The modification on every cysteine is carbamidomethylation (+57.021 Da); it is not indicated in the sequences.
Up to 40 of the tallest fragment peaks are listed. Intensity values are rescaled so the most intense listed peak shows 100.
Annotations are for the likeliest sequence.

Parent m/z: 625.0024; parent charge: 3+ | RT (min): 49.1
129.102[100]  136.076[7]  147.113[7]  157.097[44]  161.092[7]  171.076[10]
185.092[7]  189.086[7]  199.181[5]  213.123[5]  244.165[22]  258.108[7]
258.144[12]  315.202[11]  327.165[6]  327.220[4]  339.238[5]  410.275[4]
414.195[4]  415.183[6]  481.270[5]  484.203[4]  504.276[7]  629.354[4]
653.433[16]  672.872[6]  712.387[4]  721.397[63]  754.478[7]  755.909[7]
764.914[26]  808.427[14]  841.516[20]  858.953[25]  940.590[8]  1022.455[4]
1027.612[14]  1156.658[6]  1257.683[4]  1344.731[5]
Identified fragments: 147.113 -> y1 +K, 244.165 -> y2 +P, 315.202 -> y3 +A, 653.433 -> y6 +PLK, 327.220 -> y6^2, 754.478 -> y7 +T, 841.516 -> y8 +S, 940.590 -> y9 +V, 1027.612 -> y10 +S, 1156.658 -> y11 +E, 629.354 -> y12^2 +T, 1344.731 -> y13 +S, 672.872 -> y13^2, 721.397 -> y14^2 +P, 764.914 -> y15^2 +S, 808.427 -> y16^2 +S, 858.953 -> y17^2 +T, 157.097 -> b2 +GV, 258.144 -> b3 +T, 712.387 -> y14-18^2, 755.909 -> y15-18^2, 327.165 -> b4-18, 414.195 -> b5-18, 129.102 -> a2, 161.092 -> TS-28 internal, 171.076 -> TS-18 internal, 185.092 -> SP internal, 189.086 -> TS internal, 339.238 -> PLK internal, 410.275 -> PLKA internal, 415.183 -> PSTE internal
Best match: GVTSSPSTESVSTPLKAPK
Chance of being right: 99%
Formula: C80H137N21O30; Explained intensity: 91%; From protein: COP1-interacting protein 7 (AXG93_3544s1010, A0A176VPS5); Organism: Marchantia polymorpha; Observed mass: 1871.985 Da

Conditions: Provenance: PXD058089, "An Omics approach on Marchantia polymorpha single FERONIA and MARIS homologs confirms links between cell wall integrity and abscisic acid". The specimen is from Marchantia polymorpha. Sample conditions: run type: fraction series; material: thallus with rhizoids; pooled conditions: Tak-1, Tak-2, Mpfer-1, Mpmri-1; extract: strong cation exchange fractionation; fraction: SCX fraction 5. Protein cleavage by trypsin. Fragment spectra were generated by HCD and measured on Q Exactive Plus.